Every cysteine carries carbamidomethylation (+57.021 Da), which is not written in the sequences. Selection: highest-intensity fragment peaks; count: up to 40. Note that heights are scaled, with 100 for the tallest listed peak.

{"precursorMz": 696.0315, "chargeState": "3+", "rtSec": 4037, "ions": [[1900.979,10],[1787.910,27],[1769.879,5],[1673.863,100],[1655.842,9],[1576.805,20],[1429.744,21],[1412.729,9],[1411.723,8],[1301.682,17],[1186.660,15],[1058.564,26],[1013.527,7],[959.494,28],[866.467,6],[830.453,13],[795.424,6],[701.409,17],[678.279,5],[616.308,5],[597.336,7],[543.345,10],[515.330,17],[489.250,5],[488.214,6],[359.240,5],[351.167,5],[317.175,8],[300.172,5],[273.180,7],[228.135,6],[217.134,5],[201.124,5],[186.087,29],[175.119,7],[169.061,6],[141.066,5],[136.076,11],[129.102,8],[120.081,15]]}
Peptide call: ANLNPFQDKVEEWGVALR (prob. 99%)
Elemental formula: C94H144N26O28; Share of listed intensity explained: 79%; Backbone bonds with an ion: 14 of 17; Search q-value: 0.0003; Order not fixed by the main ion series: A1-N2, G14-V15, A16-L17
What each peak is: 175.119: y1, 359.240: y3, 515.330: y5, 701.409: y6, 830.453: y7, 959.494: y8, 1058.564: y9, 1186.660: y10, 1301.682: y11, 1429.744: y12, 1576.805: y13, 1673.863: y14, 1787.910: y15, 1900.979: y16, 186.087: b2, 1411.723: y12-H2O, 1412.729: y12-NH3, 1655.842: y14-H2O, 169.061: b2-NH3, 228.135: int NL, 488.214: int PFQD, 616.308: int PFQDK, 120.081: imm. F

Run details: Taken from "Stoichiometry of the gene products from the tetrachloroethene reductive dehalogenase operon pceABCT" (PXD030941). Cell-free extracts and soluble and membrane fractions from cultures grown on H2 with tetrachloroethene were analysed by discovery shotgun proteomics. These runs guided peptide selection for a targeted, heavy-peptide quantification. Protein cleavage by trypsin. Tandem mass spectra were obtained on Orbitrap Exploris 480.